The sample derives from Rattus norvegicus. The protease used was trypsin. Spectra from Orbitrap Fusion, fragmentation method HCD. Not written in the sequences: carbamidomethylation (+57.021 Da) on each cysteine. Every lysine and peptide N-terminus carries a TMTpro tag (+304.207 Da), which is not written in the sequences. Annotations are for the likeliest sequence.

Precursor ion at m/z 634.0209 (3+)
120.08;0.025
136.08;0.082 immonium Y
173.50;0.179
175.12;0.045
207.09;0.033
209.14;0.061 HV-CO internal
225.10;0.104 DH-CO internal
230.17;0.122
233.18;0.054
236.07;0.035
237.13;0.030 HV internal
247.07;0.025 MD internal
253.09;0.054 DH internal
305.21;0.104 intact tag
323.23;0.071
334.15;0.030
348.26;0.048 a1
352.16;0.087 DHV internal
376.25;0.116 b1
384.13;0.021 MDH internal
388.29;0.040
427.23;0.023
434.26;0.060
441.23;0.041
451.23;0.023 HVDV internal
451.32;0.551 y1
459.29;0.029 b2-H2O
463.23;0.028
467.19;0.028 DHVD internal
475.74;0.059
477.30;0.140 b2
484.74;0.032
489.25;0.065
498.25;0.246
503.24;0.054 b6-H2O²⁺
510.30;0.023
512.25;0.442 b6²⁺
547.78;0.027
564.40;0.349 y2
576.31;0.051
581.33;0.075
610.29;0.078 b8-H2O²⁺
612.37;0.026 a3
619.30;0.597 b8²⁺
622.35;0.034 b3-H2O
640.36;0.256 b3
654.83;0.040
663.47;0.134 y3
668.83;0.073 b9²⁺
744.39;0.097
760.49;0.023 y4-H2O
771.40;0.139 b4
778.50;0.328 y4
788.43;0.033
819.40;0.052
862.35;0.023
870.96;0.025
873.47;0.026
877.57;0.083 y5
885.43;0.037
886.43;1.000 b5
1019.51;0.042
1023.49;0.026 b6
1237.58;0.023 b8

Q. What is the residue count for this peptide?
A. 11 residues in total.

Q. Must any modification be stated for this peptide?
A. No, there is none to report.

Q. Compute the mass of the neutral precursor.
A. (m/z − 1.00728) × 3 = 1899.041 Da.

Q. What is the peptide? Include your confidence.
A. ATYMDHVDVIK (prob. 0.99)

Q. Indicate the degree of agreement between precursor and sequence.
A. The m/z calculates to 634.0213, so the error is -0.7 ppm.

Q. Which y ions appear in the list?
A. y1, y2, y3, y4 and y5.